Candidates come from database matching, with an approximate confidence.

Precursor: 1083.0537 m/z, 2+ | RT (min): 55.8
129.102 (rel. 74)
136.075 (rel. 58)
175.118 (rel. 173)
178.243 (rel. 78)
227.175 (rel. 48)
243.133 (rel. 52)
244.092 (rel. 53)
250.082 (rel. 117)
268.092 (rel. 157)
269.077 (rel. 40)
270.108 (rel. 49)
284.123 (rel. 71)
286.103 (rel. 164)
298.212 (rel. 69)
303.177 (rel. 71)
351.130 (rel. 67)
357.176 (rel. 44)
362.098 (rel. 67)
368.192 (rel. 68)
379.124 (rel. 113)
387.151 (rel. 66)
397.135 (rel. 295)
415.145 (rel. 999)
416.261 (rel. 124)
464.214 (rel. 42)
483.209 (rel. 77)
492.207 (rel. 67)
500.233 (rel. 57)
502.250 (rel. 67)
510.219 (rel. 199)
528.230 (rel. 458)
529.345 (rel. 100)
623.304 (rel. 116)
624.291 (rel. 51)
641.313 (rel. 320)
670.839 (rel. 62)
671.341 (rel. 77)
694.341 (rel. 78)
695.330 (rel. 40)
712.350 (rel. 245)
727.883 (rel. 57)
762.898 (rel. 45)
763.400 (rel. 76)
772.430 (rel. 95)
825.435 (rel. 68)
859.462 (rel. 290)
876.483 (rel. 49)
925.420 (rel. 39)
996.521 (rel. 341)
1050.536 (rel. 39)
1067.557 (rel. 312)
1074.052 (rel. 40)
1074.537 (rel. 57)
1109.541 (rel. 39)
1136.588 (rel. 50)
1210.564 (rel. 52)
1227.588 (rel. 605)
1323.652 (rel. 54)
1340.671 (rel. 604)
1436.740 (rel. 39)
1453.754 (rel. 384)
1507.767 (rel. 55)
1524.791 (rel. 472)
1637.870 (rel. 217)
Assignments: 175.12 = y1, 303.18 = y2, 416.26 = y3, 529.35 = y4, 772.43 = y6, 859.46 = y7, 996.52 = y8, 1067.56 = y9, 1227.59 = y10, 1340.67 = y11, 670.84 = y11 2+, 1453.75 = y12, 1524.79 = y13, 762.90 = y13 2+, 1637.87 = y14, 286.10 = b2, 415.15 = b3, 528.23 = b4, 641.31 = b5, 712.35 = b6, 825.44 = b7, 1050.54 = y9-NH3, 1210.56 = y10-NH3, 1323.65 = y11-NH3, 1436.74 = y12-NH3, 1507.77 = y13-NH3, 268.09 = b2-H2O, 269.08 = b2-NH3, 397.14 = b3-H2O, 510.22 = b4-H2O, 623.30 = b5-H2O, 624.29 = b5-NH3, 694.34 = b6-H2O, 695.33 = b6-NH3, 387.15 = a3, 500.23 = a4, 1074.05 = p-H2O 2+, 1074.54 = p-NH3 2+, 227.18 = LL internal, 243.13 = EL internal, 244.09 = NE internal, 298.21 = LLA internal, 357.18 = NEL internal, 671.34 = y11 2+ 13C, 763.40 = y13 2+ 13C
Top hit: [Acetyl]-ENELLALLC[Carbamidomethyl]AHSNEILQR 0.80

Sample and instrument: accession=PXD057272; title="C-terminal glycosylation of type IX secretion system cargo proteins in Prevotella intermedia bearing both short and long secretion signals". The sample material stems from Prevotella intermedia ATCC 25611 = DSM 20706. Sample details: strain: ATCC 25611; medium: brain-heart infusion and tryptic soy broth with hemin, vitamin K and cysteine; time: 24 h growth. The protease used was trypsin. Acquisition was done on Orbitrap Fusion Lumos.